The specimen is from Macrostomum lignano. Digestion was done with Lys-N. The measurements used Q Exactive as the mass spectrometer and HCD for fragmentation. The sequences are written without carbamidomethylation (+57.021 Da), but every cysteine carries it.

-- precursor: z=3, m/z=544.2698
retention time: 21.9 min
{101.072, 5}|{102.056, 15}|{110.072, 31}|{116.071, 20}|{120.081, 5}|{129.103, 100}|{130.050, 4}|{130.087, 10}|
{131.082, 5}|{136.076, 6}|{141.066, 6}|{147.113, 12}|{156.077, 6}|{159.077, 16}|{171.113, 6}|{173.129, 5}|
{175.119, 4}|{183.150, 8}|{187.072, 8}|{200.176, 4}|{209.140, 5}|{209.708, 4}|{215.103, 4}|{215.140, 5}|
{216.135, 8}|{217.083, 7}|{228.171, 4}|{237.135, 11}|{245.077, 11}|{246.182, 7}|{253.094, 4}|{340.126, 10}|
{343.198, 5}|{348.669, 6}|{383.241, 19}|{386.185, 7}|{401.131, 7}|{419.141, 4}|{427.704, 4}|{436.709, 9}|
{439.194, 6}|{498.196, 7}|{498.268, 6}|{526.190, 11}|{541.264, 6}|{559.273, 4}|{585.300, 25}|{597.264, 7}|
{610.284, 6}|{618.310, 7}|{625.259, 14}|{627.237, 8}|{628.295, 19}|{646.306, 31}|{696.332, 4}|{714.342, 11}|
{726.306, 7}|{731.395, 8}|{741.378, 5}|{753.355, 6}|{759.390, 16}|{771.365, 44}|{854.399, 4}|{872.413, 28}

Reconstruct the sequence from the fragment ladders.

The precursor ion (m/z 544.2698, charge 3+) has a neutral mass of 1629.788 Da.

Starting from water plus a proton (19.018), the y series reads from the C-terminus:
y1 147.113: +128.095 = K
y2 246.182: +99.069 = V
y3 383.241: +137.059 = H
y4 498.268: +115.027 = D
y5 585.300: +87.032 = S
y6 714.342: +129.042 = E
y7 771.365: +57.023 = G
y8 872.413: +101.048 = T
Interval from the last y ion to the full peptide (MH+): 758.38 = a stretch that the mass alone does not identify

b-ion ladder, read starting at the N-terminus, from a single proton (1.007):
b2 228.171: +227.164 = perhaps K + V (order unknown)
b3 343.198: +115.027 = D
b5 559.273: +216.075 = perhaps D + T, or E + S (order unknown)
b6 646.306: +87.033 = S
b7 759.390: +113.084 = L/I

The steps fix [227.164 Da]D[216.075 Da]SLTGESDHVK, where a mass stands for residues that they leave open. Each L may be isoleucine.

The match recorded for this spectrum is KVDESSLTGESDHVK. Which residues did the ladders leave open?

- KV: calculated 227.163, observed 227.164
- ES: calculated 216.075, observed 216.075
The whole peptide comes to 1629.785 Da, against 1629.788 measured.

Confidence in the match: near certain
Fragment ions:
m/z 102.056: Imm-E
m/z 110.072: Imm-H
m/z 129.103: y1-H2O
m/z 130.087: y1-NH3
m/z 131.082: int(TG-CO)
m/z 141.066: int(TG-H2O)
m/z 147.113: y1
m/z 159.077: int(TG)
m/z 187.072: int(GE)
m/z 200.176: a2
m/z 209.140: int(HV-CO)
m/z 215.103: int(VD)
m/z 215.140: int(LT)
m/z 217.083: int(ES)
m/z 228.171: b2
m/z 237.135: int(HV)
m/z 245.077: int(DE)
m/z 246.182: y2
m/z 253.094: int(DH)
m/z 340.126: int(SDH)
m/z 343.198: b3
m/z 348.669: y6-H2O²⁺
m/z 383.241: y3
m/z 386.185: y7²⁺
m/z 419.141: int(DESS)
m/z 427.704: y8-H2O²⁺
m/z 436.709: y8²⁺
m/z 439.194: int(SDHV)
m/z 498.268: y4
m/z 541.264: b5-H2O
m/z 559.273: b5
m/z 585.300: y5
m/z 618.310: a6
m/z 628.295: b6-H2O
m/z 646.306: b6
m/z 696.332: y6-H2O
m/z 714.342: y6
m/z 731.395: a7
m/z 741.378: b7-H2O
m/z 753.355: y7-H2O
m/z 759.390: b7
m/z 771.365: y7
m/z 854.399: y8-H2O
m/z 872.413: y8